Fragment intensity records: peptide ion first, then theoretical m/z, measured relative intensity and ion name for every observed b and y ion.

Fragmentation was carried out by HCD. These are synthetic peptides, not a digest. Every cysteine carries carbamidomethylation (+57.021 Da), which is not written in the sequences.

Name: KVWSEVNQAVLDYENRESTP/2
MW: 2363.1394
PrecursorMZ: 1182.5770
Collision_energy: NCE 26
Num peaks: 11
703.337 8 y6
729.393 17 b6
995.443 25 y8
1031.005 8 b17^2
1042.532 17 b9
1068.995 8 y18^2
1074.521 17 b18^2
1110.470 17 y9
1125.045 100 b19^2
1141.600 17 b10
1223.554 17 y10

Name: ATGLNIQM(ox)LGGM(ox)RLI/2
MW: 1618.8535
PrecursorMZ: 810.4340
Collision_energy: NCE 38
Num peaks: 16
173.092 46 b2
230.114 40 b3
245.186 6 y2
343.198 34 b4
401.287 40 y3
457.241 43 b5
548.323 9 y4
570.325 23 b6
605.344 26 y5
662.365 100 y6
688.345 3 b13^2
698.383 6 b7
775.449 49 y7
1050.543 31 y9
1163.628 11 y10
1277.670 6 y11

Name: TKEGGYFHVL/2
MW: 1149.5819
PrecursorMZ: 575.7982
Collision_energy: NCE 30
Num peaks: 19
132.102 1 y1
230.150 70 b2
231.170 14 y2
359.193 33 b3
368.229 28 y3
416.214 2 b4
460.717 100 b8^2
461.227 31 y8^2
473.235 2 b5
510.251 38 b9^2
515.298 7 y4
525.274 29 y9^2
636.299 3 b6
678.361 4 y5
735.382 6 y6
783.367 24 b7
792.404 41 y7
920.426 32 b8
921.446 99 y8

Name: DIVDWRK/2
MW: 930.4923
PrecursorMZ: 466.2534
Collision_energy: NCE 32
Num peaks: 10
147.113 8 y1
229.118 45 b2
302.664 2 y4^2
303.214 3 y2
328.187 2 b3
352.198 31 y5^2
408.740 6 y6^2
489.293 98 y3
604.320 67 y4
703.389 100 y5

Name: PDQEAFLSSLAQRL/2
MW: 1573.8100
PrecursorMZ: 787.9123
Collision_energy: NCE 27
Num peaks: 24
213.087 22 b2
288.203 13 y2
341.146 53 b3
416.262 16 y3
470.188 50 b4
487.299 32 y4
541.225 48 b5
600.383 15 y5
681.872 8 y12^2
687.415 35 y6
688.294 34 b6
722.365 17 b13^2
774.447 100 y7
801.378 19 b7
887.531 62 y8
975.442 2 b9
1034.599 58 y9
1088.526 2 b10
1105.636 40 y10
1159.563 2 b11
1234.679 19 y11
1287.622 2 b12
1362.738 7 y12
1477.765 9 y13

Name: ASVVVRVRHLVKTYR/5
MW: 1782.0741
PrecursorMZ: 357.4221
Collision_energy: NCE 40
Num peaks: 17
159.076 6 b2
175.119 100 y1
220.119 1 y3^2
258.145 3 b3
284.166 2 y4^2
338.182 40 y2
357.213 9 b4
439.230 68 y3
458.772 10 y7^2
476.297 3 y11^3
509.319 21 y12^3
542.342 6 y13^3
567.325 45 y4
586.357 7 y9^2
666.393 22 y5
779.477 13 y6
916.536 8 y7

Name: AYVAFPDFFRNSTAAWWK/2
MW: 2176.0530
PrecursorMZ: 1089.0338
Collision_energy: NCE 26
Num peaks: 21
147.113 14 y1
235.108 33 b2
333.192 100 y2
334.176 43 b3
405.213 71 b4
519.271 52 y3
552.282 38 b5
590.309 29 y4
707.357 14 y11^2
794.383 5 b14^2
813.397 43 y13^2
829.902 24 b15^2
886.931 29 y14^2
922.449 29 y15^2
922.941 62 b16^2
971.984 24 y16^2
1015.981 14 b17^2
1413.706 19 y11
1625.786 38 y13
1658.796 19 b15
1844.875 14 b16